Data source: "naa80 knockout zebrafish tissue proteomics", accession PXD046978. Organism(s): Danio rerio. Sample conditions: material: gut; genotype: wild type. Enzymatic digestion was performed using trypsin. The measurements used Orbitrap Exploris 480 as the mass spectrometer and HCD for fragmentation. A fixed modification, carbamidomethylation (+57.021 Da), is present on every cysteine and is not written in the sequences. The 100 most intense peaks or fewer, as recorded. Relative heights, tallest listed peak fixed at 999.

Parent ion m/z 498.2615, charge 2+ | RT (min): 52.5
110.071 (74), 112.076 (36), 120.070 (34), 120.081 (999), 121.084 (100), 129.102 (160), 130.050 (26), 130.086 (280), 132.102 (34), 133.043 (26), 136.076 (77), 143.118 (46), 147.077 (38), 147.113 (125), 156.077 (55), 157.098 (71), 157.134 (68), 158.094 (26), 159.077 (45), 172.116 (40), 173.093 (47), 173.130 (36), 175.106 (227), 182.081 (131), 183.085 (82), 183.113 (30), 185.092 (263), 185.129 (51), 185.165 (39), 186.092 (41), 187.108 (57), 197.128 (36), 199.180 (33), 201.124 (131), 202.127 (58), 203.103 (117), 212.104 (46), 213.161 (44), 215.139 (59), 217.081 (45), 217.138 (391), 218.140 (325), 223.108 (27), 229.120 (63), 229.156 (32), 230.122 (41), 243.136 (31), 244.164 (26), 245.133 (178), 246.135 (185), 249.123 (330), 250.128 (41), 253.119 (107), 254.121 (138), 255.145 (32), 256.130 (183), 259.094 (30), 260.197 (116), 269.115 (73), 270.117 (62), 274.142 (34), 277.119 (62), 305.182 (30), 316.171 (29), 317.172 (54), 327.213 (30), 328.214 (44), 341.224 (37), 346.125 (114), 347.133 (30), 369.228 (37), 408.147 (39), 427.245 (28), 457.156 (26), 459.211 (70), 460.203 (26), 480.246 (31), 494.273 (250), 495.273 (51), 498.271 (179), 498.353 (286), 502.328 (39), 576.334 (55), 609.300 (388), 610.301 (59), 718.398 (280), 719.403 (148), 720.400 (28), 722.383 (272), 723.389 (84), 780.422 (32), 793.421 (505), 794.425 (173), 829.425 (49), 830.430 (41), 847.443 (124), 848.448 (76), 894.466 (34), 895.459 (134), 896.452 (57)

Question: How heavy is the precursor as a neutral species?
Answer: From (m/z − 1.00728) × 2 we get 994.508 Da.

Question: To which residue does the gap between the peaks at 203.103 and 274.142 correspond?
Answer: For a gap of 71.039, the match is alanine (A), with residue mass 71.037.

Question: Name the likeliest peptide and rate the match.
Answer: TTALDATFR [firm]

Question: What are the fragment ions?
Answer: 494.273 (y4), 609.300 (y5), 722.383 (y6), 793.421 (y7), 894.466 (y8), 203.103 (b2), 274.142 (b3), 158.094 (y1-NH3), 185.092 (b2-H2O), 256.130 (b3-H2O), 175.106 (a2), 120.081 (imm. F), 121.084 (imm. F M+1), 495.273 (y4 M+1), 610.301 (y5 M+1), 723.389 (y6 M+1), 794.425 (y7 M+1)

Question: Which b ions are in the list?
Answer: b2 and b3.

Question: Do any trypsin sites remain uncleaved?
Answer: No.